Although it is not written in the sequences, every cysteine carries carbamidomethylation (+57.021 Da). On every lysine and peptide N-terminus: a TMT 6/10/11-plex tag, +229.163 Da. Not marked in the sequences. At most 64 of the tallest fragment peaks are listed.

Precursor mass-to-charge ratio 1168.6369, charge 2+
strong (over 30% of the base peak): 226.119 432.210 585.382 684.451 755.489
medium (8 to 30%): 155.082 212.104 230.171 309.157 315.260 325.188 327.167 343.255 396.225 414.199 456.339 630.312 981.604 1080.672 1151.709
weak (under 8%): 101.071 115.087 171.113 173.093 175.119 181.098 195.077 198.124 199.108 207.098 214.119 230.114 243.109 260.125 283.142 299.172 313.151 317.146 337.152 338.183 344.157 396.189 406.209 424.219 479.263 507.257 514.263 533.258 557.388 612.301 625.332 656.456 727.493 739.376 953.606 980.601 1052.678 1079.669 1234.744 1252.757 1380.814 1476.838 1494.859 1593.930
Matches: {"IIEVAPQVATQNVNPTPGATS": "99%"}
Formula: C99[13C]4H171N26[15N]O34; Calculated mass: 2335.2586 Da; Precursor error: +0.3 ppm; Matched intensity: 81%; Cleavages seen: 11 of 20; Source protein: Selenide, water dikinase 1 (SEPHS1, P49903); Protein positions: 372-392; Stretches of unproven order: P6-Q7, A9-N14, P17-A19, T20-S21
Annotated peaks: {"y2": 207.098, "y5": 432.210, "y6": 533.258, "y7": 630.312, "b1": 343.255, "b2": 456.339, "b3": 585.382, "b4": 684.451, "b5": 755.489, "b7": 980.601, "b8": 1079.669, "y3-H2O": 260.125, "y4-H2O": 317.146, "y5-H2O": 414.199, "y7-H2O": 612.301, "b12-NH3": 1476.838, "a1": 315.260, "a3": 557.388, "a4": 656.456, "a5": 727.493, "int(PG)": 155.082, "int(VA)": 171.113, "int(AT)": 173.093, "int(PT-H2O)": 181.098, "int(PQ-CO)": 198.124, "int(PT)": 199.108, "int(NP)": 212.104, "int(NV)": 214.119, "int(PQ)": 226.119, "int(TQ)": 230.114, "int(QN)": 243.109, "int(QVA)": 299.172, "int(NPT)": 313.151, "int(PQV)": 325.188, "int(TPGA)": 327.167, "int(TQN)": 344.157, "int(VAPQ)": 396.225, "int(PTPGA)": 424.219, "int(PQVATQ)": 625.332, "imm Q": 101.071, "whole tag": 230.171}

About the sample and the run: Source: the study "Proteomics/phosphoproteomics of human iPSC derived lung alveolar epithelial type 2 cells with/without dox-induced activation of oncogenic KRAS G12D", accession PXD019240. The origin of the sample is Homo sapiens. The sample: strain: iPSC line with NKX2-1 GFP and SFTPC tdTomato reporters; material: iPSC-derived alveolar epithelial type 2 cells; genotype: doxycycline-inducible KRAS G12D in AAVS1; extract: whole proteome; tmt mix: doxycycline vs vehicle. The protease here was trypsin. Mass spectrometer: Q Exactive HF-X. Multiply charged fragments may be listed at their singly charged m/z, since the data were charge-deconvoluted.